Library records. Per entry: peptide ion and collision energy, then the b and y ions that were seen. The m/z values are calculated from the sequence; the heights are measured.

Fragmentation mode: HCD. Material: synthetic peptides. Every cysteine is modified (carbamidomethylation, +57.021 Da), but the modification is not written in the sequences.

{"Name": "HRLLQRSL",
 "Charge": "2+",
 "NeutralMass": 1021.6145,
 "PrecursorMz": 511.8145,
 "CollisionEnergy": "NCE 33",
 "mz": [110.071, 132.102, 219.134, 294.167, 324.701, 375.235, 402.751, 443.285, 446.267, 503.294, 520.335, 616.378, 648.394, 729.462],
 "intensity": [23, 8, 7, 11, 4, 3, 22, 7, 8, 100, 7, 13, 9, 43],
 "ion": ["imm(H)", "y1", "y2", "b2", "b5^2+", "y3", "b6^2+", "y7^2+", "b7^2+", "y4", "b4", "y5", "b5", "y6"]}

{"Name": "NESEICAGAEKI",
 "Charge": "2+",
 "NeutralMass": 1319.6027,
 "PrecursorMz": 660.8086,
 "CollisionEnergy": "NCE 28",
 "mz": [244.093, 260.197, 331.125, 431.229, 460.167, 460.277, 517.298, 573.251, 588.335, 748.366, 861.450, 990.492, 1077.525],
 "intensity": [57, 14, 10, 4, 12, 4, 18, 5, 16, 55, 40, 25, 100],
 "ion": ["b2", "y2", "b3", "y8^2+", "b4", "y4", "y5", "b5", "y6", "y7", "y8", "y9", "y10"]}

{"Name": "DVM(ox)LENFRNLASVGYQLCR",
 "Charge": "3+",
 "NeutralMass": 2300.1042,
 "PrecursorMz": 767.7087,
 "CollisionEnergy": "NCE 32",
 "mz": [175.119, 215.103, 335.150, 362.138, 448.226, 448.234, 475.222, 568.264, 576.292, 604.265, 624.806, 718.875, 739.356, 792.409, 796.377, 849.431, 895.445, 913.952, 970.494, 982.477, 1044.012, 1053.515],
 "intensity": [20, 26, 4, 52, 18, 18, 5, 6, 20, 6, 5, 5, 30, 9, 100, 30, 21, 36, 42, 63, 17, 36],
 "ion": ["y1", "b2", "y2", "b3", "y7^2+", "y3", "b4", "b9^2+", "y4", "b5", "b10^2+", "y12^2+", "y5", "y13^2+", "y6", "y14^2+", "y7", "y15^2+", "y16^2+", "y8", "y17^2+", "y9"]}

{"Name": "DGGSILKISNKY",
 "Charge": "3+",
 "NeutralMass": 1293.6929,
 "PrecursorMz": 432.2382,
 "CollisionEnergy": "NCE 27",
 "mz": [173.056, 182.081, 230.077, 310.176, 317.109, 376.719, 424.219, 433.261, 489.803, 511.251, 533.319, 561.830, 590.340, 624.335, 752.430, 865.514],
 "intensity": [40, 53, 13, 13, 9, 27, 9, 100, 38, 47, 40, 80, 46, 46, 28, 24],
 "ion": ["b2", "y1", "b3", "y2", "b4", "y6^2+", "y3", "y7^2+", "y8^2+", "y4", "y9^2+", "y10^2+", "y11^2+", "y5", "y6", "y7"]}

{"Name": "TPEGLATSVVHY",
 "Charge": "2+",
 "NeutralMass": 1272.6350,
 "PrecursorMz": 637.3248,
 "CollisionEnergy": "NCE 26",
 "mz": [182.081, 199.108, 319.140, 328.150, 353.182, 385.172, 418.208, 445.243, 498.256, 517.277, 538.275, 546.788, 569.293, 586.801, 604.309, 670.341, 705.357, 757.373, 776.394, 856.441, 889.478, 946.499, 955.509, 1075.542, 1092.568, 1172.595],
 "intensity": [6, 27, 54, 19, 1, 14, 13, 1, 24, 5, 5, 51, 17, 100, 17, 4, 34, 4, 57, 7, 12, 38, 19, 26, 2, 2],
 "ion": ["y1", "b2", "y2", "b3", "y6^2+", "b4", "y3", "y8^2+", "b5", "y4", "y10^2+", "b11^2+", "b6", "y11^2+", "y5", "b7", "y6", "b8", "y7", "b9", "y8", "y9", "b10", "y10", "b11", "y11"]}